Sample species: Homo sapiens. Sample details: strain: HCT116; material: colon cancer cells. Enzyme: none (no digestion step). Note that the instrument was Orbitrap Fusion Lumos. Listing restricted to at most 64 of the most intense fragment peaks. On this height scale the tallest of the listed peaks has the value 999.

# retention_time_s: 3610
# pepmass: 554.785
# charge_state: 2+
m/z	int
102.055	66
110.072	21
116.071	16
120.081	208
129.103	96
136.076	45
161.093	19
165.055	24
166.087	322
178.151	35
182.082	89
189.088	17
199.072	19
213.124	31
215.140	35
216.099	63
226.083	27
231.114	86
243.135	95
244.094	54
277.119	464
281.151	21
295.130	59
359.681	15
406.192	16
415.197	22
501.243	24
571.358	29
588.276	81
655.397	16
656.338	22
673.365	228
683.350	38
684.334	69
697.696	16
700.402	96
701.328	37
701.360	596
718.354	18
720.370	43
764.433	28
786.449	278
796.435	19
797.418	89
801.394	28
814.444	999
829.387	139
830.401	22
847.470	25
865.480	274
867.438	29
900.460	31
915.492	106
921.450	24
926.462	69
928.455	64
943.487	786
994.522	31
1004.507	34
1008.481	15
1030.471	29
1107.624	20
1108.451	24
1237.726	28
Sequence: NETRSIIEF
How sure: almost certain, 99%
Runners-up: none in contention
Monoisotopic mass: 1107.5560 Da
Explained intensity: 79%
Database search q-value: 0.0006
Protein: Serine protease FAM111A (FAM111A, Q96PZ2)
Species: Homo sapiens
Labelled peaks: 102.055 -> imm E; 120.081 -> imm F; 166.087 -> y1; 215.140 -> int. IE-CO; 216.099 -> a2; 226.083 -> b2-H2O; 243.135 -> int. IE; 244.094 -> b2; 277.119 -> y2-H2O; 295.130 -> y2; 501.243 -> b4; 588.276 -> b5; 673.365 -> a6; 683.350 -> b6-H2O; 684.334 -> b6-NH3; 701.360 -> b6; 764.433 -> y6; 786.449 -> a7; 796.435 -> b7-H2O; 797.418 -> b7-NH3; 814.444 -> b7; 847.470 -> y7-H2O; 865.480 -> y7; 915.492 -> a8; 926.462 -> b8-NH3; 943.487 -> b8; 994.522 -> y8